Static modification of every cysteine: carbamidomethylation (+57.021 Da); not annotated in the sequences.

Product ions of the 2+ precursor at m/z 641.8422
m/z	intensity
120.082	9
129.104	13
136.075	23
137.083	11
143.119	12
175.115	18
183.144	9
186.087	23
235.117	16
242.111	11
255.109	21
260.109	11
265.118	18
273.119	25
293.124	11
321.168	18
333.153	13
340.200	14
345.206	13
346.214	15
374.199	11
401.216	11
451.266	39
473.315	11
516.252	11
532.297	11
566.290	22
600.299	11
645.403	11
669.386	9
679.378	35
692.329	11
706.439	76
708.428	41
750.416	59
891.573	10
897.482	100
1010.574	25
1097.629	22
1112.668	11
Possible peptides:
- ANSLFALDLYR - very high, 99%
Modified residues: none
Formula: C59H91N15O17
Calculated mass: 1281.6717 Da
Mass error: -1.5 ppm
Matched intensity: 49%
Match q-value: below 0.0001
Measured neutral mass: 1281.670 Da
Stretches of unproven order: A1-N2, L9-Y10
Explained peaks:
120.082 → immonium F
136.075 → immonium Y
175.115 → y1
186.087 → b2
255.109 → b3-18
273.119 → b3
451.266 → y3
516.252 → b5-17
566.290 → y4
679.378 → y5
750.416 → y6
897.482 → y7
1010.574 → y8

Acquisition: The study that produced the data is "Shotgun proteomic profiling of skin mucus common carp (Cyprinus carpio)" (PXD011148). The biological material was derived from Cyprinus carpio. Recorded for this sample: material: skin mucus; treatment: non-exposed control; group: non-exposed control. The digest was prepared with trypsin. Instrument of acquisition: TripleTOF 5600.